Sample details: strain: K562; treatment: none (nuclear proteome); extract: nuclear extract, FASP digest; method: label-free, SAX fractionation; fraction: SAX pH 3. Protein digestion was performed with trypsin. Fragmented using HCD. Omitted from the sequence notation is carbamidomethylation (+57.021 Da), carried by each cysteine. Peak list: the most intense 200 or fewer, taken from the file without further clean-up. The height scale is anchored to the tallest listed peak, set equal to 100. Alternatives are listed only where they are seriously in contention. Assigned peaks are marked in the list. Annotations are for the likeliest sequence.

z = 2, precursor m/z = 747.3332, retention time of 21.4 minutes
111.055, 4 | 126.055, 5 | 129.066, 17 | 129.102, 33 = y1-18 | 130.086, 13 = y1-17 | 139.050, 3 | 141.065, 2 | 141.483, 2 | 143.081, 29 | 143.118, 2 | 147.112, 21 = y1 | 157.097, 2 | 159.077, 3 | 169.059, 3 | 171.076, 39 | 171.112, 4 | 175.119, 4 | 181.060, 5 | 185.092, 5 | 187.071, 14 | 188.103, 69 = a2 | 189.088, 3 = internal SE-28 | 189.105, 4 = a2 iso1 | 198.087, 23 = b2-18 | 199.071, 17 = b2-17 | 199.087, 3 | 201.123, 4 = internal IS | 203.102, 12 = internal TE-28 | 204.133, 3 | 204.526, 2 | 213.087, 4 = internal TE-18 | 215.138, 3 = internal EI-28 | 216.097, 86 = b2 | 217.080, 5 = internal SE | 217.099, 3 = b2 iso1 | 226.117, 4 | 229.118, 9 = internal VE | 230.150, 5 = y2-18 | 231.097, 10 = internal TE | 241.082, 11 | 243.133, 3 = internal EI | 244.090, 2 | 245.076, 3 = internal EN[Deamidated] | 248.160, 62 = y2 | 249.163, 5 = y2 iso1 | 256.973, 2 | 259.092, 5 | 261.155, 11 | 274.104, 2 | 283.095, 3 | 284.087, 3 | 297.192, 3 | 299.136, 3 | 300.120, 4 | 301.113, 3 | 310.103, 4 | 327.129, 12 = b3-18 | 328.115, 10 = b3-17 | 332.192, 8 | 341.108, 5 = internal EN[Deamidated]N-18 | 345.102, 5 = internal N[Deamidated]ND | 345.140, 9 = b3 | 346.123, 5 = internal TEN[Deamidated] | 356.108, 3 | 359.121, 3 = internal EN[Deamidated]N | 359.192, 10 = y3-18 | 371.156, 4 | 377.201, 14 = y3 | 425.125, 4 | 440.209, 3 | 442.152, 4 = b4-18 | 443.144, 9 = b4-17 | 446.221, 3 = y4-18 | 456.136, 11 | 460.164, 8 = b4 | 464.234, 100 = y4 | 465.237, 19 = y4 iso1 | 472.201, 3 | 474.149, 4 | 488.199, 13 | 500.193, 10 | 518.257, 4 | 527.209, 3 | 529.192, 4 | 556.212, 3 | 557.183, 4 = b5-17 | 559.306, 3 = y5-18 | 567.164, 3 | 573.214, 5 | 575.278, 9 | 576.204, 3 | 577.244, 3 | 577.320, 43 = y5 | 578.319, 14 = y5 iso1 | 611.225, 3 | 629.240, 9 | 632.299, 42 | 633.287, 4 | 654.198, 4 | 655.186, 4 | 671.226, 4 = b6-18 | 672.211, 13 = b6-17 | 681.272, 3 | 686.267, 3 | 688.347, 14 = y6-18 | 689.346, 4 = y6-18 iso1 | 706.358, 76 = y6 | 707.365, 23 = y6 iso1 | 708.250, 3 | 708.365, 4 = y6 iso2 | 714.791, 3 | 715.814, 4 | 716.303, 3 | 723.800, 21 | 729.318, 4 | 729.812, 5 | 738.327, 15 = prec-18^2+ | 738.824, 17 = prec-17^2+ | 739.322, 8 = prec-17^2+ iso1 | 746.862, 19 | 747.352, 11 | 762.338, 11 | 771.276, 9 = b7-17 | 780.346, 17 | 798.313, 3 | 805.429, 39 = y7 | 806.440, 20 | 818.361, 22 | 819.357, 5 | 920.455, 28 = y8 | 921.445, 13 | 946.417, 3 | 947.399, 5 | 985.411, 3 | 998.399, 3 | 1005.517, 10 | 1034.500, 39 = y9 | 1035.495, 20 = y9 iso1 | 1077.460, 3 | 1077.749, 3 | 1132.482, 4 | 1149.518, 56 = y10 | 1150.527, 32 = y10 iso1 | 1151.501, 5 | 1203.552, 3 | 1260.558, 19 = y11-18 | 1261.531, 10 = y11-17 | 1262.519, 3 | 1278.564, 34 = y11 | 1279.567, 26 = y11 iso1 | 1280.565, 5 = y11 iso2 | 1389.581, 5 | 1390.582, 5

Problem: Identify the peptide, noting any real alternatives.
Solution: NTEN[Deamidated]NDVEISETK (confidence 0.99)

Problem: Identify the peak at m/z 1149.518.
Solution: The identity of the m/z 1149.518 peak is y10: the last 10 residues (NNDVEISETK), charge 1+.